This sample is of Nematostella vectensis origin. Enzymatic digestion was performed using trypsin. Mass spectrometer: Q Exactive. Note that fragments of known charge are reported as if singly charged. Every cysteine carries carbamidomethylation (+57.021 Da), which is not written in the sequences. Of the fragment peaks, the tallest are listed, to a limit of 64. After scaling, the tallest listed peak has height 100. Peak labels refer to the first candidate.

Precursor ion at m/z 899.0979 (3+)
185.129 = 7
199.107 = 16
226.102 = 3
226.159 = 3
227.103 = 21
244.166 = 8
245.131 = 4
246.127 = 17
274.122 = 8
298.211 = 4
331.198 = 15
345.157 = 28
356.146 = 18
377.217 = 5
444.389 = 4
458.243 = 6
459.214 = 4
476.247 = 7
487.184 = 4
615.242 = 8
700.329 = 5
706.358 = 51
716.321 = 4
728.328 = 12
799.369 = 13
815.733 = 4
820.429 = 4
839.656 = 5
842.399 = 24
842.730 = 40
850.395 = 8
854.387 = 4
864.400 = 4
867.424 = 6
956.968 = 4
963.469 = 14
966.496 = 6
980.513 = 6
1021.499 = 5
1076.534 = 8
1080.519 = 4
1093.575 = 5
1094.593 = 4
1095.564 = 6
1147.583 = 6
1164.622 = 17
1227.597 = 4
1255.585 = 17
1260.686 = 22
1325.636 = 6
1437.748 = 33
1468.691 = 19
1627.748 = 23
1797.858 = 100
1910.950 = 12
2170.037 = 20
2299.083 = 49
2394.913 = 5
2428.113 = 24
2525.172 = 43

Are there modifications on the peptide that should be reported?
The answer is no.

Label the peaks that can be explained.
244.166 (y(2)) | 331.198 (y(3)) | 706.358 (y(6)) | 1095.564 (y(9)) | 1255.585 (y(10)) | 1627.748 (y(13)) | 1797.858 (y(15)) | 1910.950 (y(16)) | 2170.037 (y(18)) | 2299.083 (y(19)) | 2428.113 (y(20)) | 2525.172 (y(21)) | 842.399 (y(21)³⁺) | 185.129 (LA internal) | 199.107 (PE-CO internal) | 227.103 (PE internal) | 245.131 (PF internal) | 356.146 (PEE internal) | 487.184 (PEEM internal) | 615.242 (PEEMQ internal) | 728.328 (PEEMQL internal) | 842.730 (y(21)³⁺ M+1)

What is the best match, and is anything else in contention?
AVPEEMQLAVDEKCEFLPFMSPK - 0.99